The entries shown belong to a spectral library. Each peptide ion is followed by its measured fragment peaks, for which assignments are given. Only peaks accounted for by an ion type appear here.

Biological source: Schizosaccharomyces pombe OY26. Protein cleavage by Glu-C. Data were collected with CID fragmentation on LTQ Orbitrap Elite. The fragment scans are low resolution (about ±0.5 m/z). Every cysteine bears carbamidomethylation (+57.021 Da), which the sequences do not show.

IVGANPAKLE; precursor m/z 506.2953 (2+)
147.99   3.1 y(1); 185.09   24.3 a(2); 213.13   22.1 b(2); 261.09   14.6 y(2); 270.14   8.6 b(3);
313.20   7.5 a(4); 341.21   7.8 b(4); 389.27   5.6 y(3); 427.23   5.1 a(5); 449.80   10.0 y(9)²⁺;
455.30   18.8 b(5); 456.30   3.8 b(5) iso1; 460.21   3.4 y(4); 539.31   3.3 y(5)-H2O; 557.34   64.2 y(5);
558.35   14.0 y(5) iso1; 606.26   6.2 b(7)-NH3; 623.35   5.0 b(7); 671.40   34.4 y(6); 672.40   9.7 y(6) iso1;
734.46   2.6 b(8)-NH3; 742.41   6.3 y(7); 751.47   23.3 b(8); 752.44   6.6 b(8) iso1; 799.40   100.0 y(8);
800.41   30.8 y(8) iso1; 847.44   4.8 b(9)-NH3; 864.48   18.2 b(9); 865.52   8.6 b(9) iso1; 898.46   5.1 y(9)
Estimated probability: 0.99